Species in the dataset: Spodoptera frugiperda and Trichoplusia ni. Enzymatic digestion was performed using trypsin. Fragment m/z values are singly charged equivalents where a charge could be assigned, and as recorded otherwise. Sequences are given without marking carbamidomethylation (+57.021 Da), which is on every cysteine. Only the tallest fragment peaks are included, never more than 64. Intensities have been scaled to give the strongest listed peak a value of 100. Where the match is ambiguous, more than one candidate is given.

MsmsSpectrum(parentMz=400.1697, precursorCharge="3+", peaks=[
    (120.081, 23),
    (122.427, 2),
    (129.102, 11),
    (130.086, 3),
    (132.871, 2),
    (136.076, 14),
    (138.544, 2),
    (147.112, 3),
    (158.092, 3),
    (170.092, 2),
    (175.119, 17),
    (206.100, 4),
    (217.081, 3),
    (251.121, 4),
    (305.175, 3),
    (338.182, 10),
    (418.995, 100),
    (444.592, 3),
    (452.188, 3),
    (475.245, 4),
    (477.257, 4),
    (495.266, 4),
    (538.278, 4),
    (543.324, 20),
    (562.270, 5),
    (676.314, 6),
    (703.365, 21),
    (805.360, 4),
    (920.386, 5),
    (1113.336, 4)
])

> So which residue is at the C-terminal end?
Arginine, written R.

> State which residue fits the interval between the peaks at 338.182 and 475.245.
That is a gap of 137.063, so it matches histidine (H) (residue mass 137.059).

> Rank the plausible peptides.
MFDENSHYR, almost certain, 99%

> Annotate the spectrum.
y1+	175.12
y2+	338.18
y3+	475.25
y4+	562.27
y5+	676.31
y6+	805.36
y7+	920.39
y1-NH3+	158.09
y7-NH3++	452.19
a2+	251.12
F immonium	120.08
Y immonium	136.08

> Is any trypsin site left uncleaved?
Zero.

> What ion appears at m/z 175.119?
That's y1+ at m/z 175.119, in other words the last residue (R), charge 1+.

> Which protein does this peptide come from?
E3 ubiquitin-protein ligase CBL (LOC118276676, A0A9R0EZ85, Spodoptera frugiperda), residues 124 to 132 (not unique: other genes encoding it, 2).